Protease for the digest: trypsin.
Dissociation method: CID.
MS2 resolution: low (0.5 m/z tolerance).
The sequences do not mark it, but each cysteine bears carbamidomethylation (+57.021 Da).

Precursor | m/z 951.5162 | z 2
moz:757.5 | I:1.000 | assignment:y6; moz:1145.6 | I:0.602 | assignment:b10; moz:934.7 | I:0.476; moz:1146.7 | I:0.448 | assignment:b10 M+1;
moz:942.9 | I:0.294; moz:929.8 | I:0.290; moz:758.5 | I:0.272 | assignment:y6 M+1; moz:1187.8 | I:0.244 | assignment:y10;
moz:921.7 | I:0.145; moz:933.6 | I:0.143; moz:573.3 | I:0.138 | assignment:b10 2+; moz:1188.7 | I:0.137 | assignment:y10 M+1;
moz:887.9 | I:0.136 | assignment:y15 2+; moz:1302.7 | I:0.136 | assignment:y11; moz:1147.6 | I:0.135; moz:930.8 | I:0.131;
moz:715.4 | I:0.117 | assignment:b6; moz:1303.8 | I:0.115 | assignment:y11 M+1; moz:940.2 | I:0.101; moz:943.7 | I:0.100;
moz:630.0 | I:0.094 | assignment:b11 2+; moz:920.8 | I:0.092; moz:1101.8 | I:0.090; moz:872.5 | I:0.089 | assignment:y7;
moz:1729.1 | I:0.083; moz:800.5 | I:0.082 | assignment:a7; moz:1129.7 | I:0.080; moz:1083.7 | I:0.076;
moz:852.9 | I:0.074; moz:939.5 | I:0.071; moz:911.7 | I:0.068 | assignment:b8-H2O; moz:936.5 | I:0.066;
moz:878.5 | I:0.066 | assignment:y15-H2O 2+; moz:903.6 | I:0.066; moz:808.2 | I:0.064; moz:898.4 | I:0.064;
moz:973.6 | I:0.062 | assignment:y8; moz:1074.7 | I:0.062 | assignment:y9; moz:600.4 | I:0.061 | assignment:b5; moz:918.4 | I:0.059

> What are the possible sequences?
KAMLRDLTTDLIINER (0.99)

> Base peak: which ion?
m/z 757.5: y6, the last 6 residues (LIINER), charge 1+.

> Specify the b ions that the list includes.
b5, b6, b10 and b11.

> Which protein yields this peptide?
Large ribosomal subunit protein bL17 (rplQ, P20277), residues 14 to 29.

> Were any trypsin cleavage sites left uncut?
No cut occurred after K1 and R5, so the count is 2.